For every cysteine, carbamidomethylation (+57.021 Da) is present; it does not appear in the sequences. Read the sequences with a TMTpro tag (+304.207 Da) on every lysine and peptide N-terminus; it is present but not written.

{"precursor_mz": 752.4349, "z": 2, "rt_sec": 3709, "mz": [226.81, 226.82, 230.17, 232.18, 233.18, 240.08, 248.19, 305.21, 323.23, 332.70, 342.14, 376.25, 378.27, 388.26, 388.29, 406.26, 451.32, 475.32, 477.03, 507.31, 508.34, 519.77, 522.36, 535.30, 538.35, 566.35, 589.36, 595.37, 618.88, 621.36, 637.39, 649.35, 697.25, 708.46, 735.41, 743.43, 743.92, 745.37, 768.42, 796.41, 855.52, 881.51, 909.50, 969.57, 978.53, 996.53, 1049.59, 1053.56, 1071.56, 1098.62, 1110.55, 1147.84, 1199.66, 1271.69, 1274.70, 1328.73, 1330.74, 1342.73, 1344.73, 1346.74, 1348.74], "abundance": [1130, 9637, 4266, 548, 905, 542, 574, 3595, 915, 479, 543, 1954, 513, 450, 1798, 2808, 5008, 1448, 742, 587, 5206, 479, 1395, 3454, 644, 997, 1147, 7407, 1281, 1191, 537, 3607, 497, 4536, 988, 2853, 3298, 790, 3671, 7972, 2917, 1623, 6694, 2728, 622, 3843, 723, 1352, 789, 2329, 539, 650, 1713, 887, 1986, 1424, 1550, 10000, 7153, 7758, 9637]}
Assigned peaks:
| m/z | ion |
|---|---|
| 305.21 | intact tag |
| 378.27 | a1 |
| 406.26 | b1 |
| 451.32 | y1 |
| 507.31 | a2 |
| 508.34 | y2 |
| 535.30 | b2 |
| 595.37 | y3 |
| 621.36 | a3 |
| 649.35 | b3 |
| 708.46 | y4 |
| 743.43 | p-18^2+ |
| 743.92 | p-17^2+ |
| 768.42 | a4 |
| 796.41 | b4 |
| 855.52 | y5 |
| 881.51 | a5 |
| 909.50 | b5 |
| 969.57 | y6 |
| 996.53 | b6 |
| 1053.56 | b7 |
| 1098.62 | y7 |
Peptide candidates:
* TENFLSGK: 99%
Elemental formula: C55[13C]14H112N12[15N]4O20 | Monoisotopic mass: 1502.8590 Da | Explained intensity: 49% | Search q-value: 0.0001 | Neutral mass: 1502.855 Da

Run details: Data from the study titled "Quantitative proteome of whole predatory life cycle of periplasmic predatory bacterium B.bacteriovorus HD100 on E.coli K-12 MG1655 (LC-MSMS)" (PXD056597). The sample was sourced from Bdellovibrio bacteriovorus HD100. Conditions of this sample: strain: HD100 and K-12 MG1655; material: cell pellet; genotype: wild type; medium: Ca/HEPES buffer. Cleaved with trypsin. The instrument in this experiment was Orbitrap Fusion Lumos.